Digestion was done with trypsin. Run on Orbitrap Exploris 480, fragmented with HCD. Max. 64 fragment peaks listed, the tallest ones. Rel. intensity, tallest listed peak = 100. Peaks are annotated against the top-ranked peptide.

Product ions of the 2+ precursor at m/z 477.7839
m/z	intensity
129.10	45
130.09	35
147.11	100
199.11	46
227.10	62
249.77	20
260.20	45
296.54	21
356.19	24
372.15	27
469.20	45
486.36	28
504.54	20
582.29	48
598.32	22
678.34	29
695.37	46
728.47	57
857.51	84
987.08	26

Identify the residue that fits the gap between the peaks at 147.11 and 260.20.
The separation is 113.09, consistent with leucine or isoleucine (L/I) at residue mass 113.08.

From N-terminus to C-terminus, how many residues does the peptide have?
A total of 8 residues.

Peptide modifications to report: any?
No reportable modification.

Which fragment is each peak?
129.10,y_1-H2O
130.09,y_1-NH3
147.11,y_1
199.11,a_2
227.10,b_2
260.20,y_2
356.19,internal-NQL
372.15,internal-ENQ
469.20,b_4
486.36,y_4
582.29,b_5
678.34,b_6-NH3
695.37,b_6
728.47,y_6
857.51,y_7

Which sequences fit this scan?
* PENQLLIK 0.99